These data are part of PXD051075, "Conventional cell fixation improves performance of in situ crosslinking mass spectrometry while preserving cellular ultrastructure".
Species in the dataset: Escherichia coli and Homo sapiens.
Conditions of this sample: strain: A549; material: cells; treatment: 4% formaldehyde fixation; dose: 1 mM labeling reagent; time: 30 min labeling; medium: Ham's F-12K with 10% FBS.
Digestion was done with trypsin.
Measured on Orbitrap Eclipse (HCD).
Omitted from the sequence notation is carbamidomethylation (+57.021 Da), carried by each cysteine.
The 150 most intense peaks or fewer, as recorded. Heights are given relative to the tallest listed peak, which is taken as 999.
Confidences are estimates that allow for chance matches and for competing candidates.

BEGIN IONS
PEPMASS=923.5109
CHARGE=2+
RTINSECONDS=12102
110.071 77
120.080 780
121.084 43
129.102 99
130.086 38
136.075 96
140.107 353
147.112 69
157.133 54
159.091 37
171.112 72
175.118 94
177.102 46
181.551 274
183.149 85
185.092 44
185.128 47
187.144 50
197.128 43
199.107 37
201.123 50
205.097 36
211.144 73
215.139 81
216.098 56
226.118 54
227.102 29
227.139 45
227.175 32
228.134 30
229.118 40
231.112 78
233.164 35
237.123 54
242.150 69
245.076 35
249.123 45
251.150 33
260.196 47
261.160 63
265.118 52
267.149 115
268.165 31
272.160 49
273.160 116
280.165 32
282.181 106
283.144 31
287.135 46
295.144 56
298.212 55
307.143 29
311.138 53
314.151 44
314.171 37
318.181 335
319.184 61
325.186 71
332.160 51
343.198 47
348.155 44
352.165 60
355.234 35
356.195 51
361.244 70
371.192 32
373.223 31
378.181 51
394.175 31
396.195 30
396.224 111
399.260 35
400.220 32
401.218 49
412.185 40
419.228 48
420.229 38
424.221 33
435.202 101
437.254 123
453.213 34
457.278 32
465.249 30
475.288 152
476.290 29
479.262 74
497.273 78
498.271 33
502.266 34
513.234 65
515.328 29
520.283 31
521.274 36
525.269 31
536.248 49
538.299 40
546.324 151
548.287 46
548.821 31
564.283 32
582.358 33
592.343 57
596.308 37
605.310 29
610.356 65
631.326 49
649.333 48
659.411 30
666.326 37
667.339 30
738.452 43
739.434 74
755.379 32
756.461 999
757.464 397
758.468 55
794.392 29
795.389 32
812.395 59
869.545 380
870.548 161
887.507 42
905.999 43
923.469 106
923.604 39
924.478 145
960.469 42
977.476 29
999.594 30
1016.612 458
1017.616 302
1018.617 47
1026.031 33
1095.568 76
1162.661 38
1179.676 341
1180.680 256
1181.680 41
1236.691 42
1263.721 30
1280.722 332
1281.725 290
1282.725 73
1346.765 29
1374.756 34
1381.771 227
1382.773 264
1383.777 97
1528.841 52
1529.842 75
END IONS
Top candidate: LGFFTTYFLPLANTLK
Confidence in the match: very high, 99%
Mods: none | Chemical formula: C92H136N18O22 | Share of listed intensity explained: 72% | Backbone bonds with an ion: 14 of 15 | Order not shown by the fragments: L1-G2
Ion assignments: immonium F (120.080); immonium F 13C (121.084); y1-H2O (129.102); y1-NH3 (130.086); immonium Y (136.075); y1 (147.112); int LA-CO (157.133); b2 (171.112); int GF-CO (177.102); int LP-CO (183.149); int LA (185.128); int TL-CO (187.144); int TL-H2O (197.128); int GF (205.097); int LP (211.144); int TL (215.139); int NT (216.098); int FT-H2O (231.112); int FL-CO (233.164); int TY-CO (237.123); int FT (249.123); y2 (260.196); int FL (261.160); int TY (265.118); int FF-CO (267.149); int PLA (282.181); int YF-CO (283.144); int ANT (287.135); int FF (295.144); int YF (311.138); b3 (318.181); b3 13C (319.184); int GFF (352.165); y3 (361.244); int FFT-H2O (378.181); int TYF-H2O (394.175); int FFT (396.195); int PLAN (396.224); int LANT (400.220); int TYF (412.185); int YFL (424.221); a4 (437.254); int GFFT (453.213); y4-H2O (457.278); b4 (465.249); y4 (475.288); y4 13C (476.290); int PLANT (497.273); int FTTY (513.234); int YFLP (521.274); int TYFL (525.269); y5 (546.324); b5-H2O (548.287); int PLANTL (610.356); b6-H2O (649.333); y6 (659.411); b6 (667.339); y7-H2O (738.452); y7-NH3 (739.434); y7 (756.461); y7 13C (757.464); y7 13C2 (758.468); b7-H2O (812.395); y8 (869.545); y8 13C (870.548); b8 (977.476); y9-NH3 (999.594); y9 (1016.612); y9 13C (1017.616); y9 13C2 (1018.617); y10 (1179.676); y10 13C (1180.680); y10 13C2 (1181.680); y11 (1280.722); y11 13C (1281.725); y11 13C2 (1282.725); y12 (1381.771); y12 13C (1382.773); y12 13C2 (1383.777); y13 (1528.841); y13 13C (1529.842)